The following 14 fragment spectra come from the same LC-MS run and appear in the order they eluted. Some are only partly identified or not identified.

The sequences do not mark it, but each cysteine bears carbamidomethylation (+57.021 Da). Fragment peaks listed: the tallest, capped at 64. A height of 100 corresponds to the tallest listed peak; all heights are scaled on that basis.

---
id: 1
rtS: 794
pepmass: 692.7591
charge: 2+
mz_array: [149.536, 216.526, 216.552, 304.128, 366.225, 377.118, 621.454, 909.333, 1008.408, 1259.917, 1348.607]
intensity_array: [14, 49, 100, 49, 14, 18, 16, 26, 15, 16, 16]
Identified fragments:
909.333	y7
1008.408	y8
377.118	b3
Proposed peptide: CTDVDECSENR [0.60]

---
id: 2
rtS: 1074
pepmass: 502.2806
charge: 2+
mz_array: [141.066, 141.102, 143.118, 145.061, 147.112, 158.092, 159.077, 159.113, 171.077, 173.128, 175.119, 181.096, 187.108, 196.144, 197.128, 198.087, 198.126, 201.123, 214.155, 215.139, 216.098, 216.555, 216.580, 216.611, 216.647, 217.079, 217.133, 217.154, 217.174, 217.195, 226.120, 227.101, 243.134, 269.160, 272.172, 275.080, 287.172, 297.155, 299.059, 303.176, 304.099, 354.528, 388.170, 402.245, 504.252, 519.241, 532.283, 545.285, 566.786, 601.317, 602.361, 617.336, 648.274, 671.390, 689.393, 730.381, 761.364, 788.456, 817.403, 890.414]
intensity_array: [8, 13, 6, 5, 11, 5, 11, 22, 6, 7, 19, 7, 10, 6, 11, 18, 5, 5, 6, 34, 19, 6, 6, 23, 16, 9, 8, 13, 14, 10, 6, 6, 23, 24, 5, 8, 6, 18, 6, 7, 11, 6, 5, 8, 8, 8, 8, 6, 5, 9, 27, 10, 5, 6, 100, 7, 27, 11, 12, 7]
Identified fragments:
175.119	y1
303.176	y2
402.245	y3
602.361	y5
689.393	y6
788.456	y7
216.098	b3
158.092	y1-NH3
198.087	b3-H2O
297.155	b4-H2O
Proposed peptide: AGSVSVTVQR [0.99]
Mods: none | Monoisotopic mass: 1002.5458 Da | Share of listed intensity explained: 32% | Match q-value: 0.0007

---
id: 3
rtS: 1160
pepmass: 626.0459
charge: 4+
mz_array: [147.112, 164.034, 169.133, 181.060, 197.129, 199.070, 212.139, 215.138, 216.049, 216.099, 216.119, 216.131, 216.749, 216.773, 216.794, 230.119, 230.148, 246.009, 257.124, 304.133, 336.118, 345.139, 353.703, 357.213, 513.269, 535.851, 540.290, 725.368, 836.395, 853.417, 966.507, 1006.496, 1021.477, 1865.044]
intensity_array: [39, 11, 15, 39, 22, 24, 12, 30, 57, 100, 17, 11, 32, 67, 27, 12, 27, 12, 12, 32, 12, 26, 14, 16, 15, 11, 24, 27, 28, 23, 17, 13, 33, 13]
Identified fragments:
147.112	y1
540.290	y4
725.368	y6
853.417	y7
966.507	y8
216.099	b2
345.139	b3
836.395	y7-NH3
199.070	b2-NH3
Proposed peptide: SQEIDNHQHEMSVLQNAHQQK [0.90]
Mods: none | Monoisotopic mass: 2500.1513 Da | Share of listed intensity explained: 35% | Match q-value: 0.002

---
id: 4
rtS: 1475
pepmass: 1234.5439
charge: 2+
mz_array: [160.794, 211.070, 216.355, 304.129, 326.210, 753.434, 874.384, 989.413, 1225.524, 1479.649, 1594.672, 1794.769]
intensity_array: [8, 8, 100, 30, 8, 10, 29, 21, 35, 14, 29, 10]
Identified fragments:
874.384	y8
989.413	y9
1479.649	b15
1594.672	b16
1794.769	b18
1225.524	precursor-H2O 2+
Proposed peptide: EEEVAVGEGPGPRGDDAETGPRED [0.60]

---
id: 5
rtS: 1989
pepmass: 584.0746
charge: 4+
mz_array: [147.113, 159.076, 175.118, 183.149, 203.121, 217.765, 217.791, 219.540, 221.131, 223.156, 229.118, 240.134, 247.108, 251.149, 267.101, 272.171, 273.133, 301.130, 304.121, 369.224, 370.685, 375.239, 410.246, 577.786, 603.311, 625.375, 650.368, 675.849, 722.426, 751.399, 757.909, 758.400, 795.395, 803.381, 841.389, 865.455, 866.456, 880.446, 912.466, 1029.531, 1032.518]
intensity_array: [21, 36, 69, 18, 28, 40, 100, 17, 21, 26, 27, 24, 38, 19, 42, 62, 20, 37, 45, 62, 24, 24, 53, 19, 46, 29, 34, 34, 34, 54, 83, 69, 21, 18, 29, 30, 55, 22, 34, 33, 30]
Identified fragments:
175.118	y1
272.171	y2
369.224	y3
625.375	y5
722.426	y6
410.246	y7 2+
757.909	b13 2+
Proposed peptide: RIIASLADRPYEEPPQKPPR [0.90]
Mods: none | Monoisotopic mass: 2332.2652 Da | Share of listed intensity explained: 26% | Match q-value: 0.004

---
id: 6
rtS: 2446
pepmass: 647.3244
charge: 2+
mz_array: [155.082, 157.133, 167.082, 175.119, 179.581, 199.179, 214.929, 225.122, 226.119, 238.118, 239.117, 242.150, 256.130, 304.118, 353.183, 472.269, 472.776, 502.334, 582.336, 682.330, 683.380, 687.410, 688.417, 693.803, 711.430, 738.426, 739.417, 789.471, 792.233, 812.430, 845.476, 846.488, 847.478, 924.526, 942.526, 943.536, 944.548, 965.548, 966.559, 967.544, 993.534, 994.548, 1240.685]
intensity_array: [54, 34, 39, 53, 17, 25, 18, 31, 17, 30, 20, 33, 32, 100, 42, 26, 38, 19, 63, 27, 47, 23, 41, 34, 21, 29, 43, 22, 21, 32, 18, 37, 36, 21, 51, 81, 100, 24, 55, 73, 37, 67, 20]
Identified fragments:
175.119	y1
582.336	y6
683.380	y7
812.430	y8
225.122	b2
353.183	b3
Proposed peptide: [-17.0265]-QLQEETPVGGPR [0.99]
Mods: cyclisation to pyroglutamate on the N-terminus | Monoisotopic mass: 1292.6361 Da | Share of listed intensity explained: 16% | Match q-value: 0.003

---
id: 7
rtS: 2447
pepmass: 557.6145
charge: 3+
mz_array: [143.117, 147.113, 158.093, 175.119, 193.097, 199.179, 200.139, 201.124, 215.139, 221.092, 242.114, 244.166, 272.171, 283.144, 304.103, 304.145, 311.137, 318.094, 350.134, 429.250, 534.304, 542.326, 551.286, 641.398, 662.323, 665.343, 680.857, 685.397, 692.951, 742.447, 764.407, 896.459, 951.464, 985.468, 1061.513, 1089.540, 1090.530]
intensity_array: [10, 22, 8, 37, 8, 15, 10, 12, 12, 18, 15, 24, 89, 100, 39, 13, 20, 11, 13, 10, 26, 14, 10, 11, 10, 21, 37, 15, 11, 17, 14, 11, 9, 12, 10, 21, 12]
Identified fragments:
175.119	y1
272.171	y2
662.323	y6
551.286	y10 2+
680.857	y13 2+
311.137	b2
158.093	y1-NH3
985.468	y9-NH3
283.144	a2
Proposed peptide: YFSTAVSRPGFGEPR [0.90]
Mods: none | Monoisotopic mass: 1669.8213 Da | Share of listed intensity explained: 43% | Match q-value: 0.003

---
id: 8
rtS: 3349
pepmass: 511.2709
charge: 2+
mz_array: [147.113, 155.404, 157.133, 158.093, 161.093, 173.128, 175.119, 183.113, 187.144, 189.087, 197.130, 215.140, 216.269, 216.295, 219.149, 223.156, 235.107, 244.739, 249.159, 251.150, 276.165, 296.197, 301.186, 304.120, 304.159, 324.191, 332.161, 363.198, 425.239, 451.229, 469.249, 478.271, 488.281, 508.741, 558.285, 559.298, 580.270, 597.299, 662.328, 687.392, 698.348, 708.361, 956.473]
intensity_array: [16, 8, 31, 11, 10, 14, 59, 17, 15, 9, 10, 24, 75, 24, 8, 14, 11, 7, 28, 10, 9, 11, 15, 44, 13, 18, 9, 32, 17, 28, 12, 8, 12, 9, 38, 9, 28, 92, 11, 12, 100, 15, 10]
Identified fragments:
175.119	y1
276.165	y2
363.198	y3
597.299	y5
698.348	y6
324.191	b3
425.239	b4
158.093	y1-NH3
580.270	y5-NH3
183.113	a2
296.197	a3
161.093	TS-CO internal
187.144	IT-CO internal
189.087	TS internal
197.130	IT-H2O internal
215.140	IT internal
235.107	SF internal
Proposed peptide: [-17.0265]-QVITSFSTR [0.95]
Mods: cyclisation to pyroglutamate on the N-terminus | Monoisotopic mass: 1020.5240 Da | Share of listed intensity explained: 50% | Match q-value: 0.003

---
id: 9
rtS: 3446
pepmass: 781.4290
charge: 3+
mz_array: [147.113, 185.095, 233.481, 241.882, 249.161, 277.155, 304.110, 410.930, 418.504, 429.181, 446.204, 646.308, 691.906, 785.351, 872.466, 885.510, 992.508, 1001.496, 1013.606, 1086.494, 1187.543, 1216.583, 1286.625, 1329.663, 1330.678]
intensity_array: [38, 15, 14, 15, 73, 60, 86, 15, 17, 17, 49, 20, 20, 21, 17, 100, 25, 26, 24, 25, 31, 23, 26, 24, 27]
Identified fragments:
147.113	y1
885.510	y8
1013.606	y9
872.466	b7
1001.496	b8
1216.583	b10
1329.663	b11
1330.678	b11 iso1
Proposed peptide: YNRPDIIETNIKPSILEAQK [0.90]
Mods: none | Monoisotopic mass: 2341.2642 Da | Share of listed intensity explained: 34% | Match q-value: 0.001

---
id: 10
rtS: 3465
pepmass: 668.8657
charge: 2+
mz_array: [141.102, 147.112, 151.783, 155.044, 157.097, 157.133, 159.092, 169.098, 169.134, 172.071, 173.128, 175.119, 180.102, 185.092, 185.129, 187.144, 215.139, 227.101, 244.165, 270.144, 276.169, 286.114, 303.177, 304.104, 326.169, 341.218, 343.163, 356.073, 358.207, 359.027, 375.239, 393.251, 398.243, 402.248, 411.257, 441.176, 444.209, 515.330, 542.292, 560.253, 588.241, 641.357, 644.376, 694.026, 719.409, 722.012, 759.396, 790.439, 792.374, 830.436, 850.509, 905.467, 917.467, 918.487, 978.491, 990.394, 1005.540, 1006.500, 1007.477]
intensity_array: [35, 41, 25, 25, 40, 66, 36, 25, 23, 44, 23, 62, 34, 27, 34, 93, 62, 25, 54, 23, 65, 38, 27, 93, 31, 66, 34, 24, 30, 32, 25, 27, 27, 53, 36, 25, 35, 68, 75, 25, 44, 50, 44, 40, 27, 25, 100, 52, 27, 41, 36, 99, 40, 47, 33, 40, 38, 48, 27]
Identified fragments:
175.119	y1
375.239	y3
719.409	y7
790.439	y8
918.487	y9
1005.540	y10
185.129	b2
792.374	b8
358.207	y3-NH3
157.133	a2
Proposed peptide: ALFSQASSAVSLR [0.99]
Mods: none | Monoisotopic mass: 1335.7147 Da | Share of listed intensity explained: 16% | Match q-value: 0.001

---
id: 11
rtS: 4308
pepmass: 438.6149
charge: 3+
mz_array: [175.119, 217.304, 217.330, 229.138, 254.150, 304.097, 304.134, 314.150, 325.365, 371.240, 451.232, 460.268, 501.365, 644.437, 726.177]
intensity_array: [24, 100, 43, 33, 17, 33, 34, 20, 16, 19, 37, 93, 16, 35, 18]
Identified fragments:
644.437	y6
460.268	b4
254.150	VGP internal
Proposed peptide: RFVGPLGTIIIK [0.60]

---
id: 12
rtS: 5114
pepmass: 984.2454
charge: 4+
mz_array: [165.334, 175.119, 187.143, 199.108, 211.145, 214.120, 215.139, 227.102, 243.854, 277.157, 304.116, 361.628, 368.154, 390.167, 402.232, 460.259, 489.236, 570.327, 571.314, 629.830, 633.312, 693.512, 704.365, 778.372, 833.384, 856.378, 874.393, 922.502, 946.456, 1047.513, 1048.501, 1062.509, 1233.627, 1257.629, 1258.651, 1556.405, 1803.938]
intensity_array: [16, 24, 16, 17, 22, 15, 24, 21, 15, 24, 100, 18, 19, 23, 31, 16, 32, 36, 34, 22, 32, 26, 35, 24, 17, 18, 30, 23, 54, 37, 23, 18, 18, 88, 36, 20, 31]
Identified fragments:
175.119	y1
633.312	y5
704.365	y6
946.456	y9
1047.513	y10
1257.629	y12
215.139	b2
571.314	b5
1803.938	b16
1258.651	b11-H2O
629.830	b11-H2O 2+
187.143	a2
199.108	TP internal
211.145	IP internal
227.102	PE internal
390.167	PEY internal
489.236	PEYV internal
Proposed peptide: TLENLTPDTKYEVSVIPEYVSGPGSPLTGNAATEEVR [0.90]
Mods: none | Monoisotopic mass: 3932.9531 Da | Share of listed intensity explained: 52% | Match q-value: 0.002

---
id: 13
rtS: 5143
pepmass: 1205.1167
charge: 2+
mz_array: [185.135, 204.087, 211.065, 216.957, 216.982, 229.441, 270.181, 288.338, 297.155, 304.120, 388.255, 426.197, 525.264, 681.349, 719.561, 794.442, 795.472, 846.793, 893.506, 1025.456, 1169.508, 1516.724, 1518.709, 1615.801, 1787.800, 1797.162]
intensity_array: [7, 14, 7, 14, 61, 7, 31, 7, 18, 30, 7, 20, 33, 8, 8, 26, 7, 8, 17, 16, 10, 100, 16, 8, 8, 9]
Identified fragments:
1025.456	y8
1516.724	y13
1615.801	y14
270.181	b3
794.442	b8
893.506	b9
297.155	PAQ internal
426.197	PAQE internal
525.264	PAQEV internal
Proposed peptide: GVIVPAQEVPPPTVPMDYSWAR [0.60]

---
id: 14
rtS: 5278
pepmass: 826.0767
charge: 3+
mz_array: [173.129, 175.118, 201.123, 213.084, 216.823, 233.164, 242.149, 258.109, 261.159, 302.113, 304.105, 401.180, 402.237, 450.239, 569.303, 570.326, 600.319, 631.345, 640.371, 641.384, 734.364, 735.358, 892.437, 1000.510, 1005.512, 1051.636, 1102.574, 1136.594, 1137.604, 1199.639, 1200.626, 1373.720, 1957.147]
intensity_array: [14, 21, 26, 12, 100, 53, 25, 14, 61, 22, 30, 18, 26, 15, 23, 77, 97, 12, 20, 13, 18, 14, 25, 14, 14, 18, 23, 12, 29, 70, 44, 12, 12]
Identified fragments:
175.118	y1
450.239	y3
734.364	y5
892.437	y7
1005.512	y8
1102.574	y9
1199.639	y10
600.319	y10 2+
261.159	b2
631.345	b5
233.164	a2
173.129	LS-CO internal
201.123	LS internal
213.084	DP internal
242.149	LQ internal
258.109	QE internal
Proposed peptide: FLLQETSEDVDPPLSAFHFQR [0.90]
Mods: none | Monoisotopic mass: 2475.2070 Da | Share of listed intensity explained: 51% | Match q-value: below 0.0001

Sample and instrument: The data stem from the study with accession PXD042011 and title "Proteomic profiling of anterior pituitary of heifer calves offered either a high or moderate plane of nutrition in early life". The analysed material came from Bos taurus. Frozen pituitary tissue was bead-homogenised and the protein extracted, then digested with the PreOmics iST kit. Label-free LC-MS/MS used an M-Class UPLC coupled to a Q Exactive HF-X in random order. Proteins were quantified with MaxQuant. Sample conditions: material: anterior pituitary; time: 21 weeks of age. Digestion enzyme: trypsin. Fragmentation = HCD.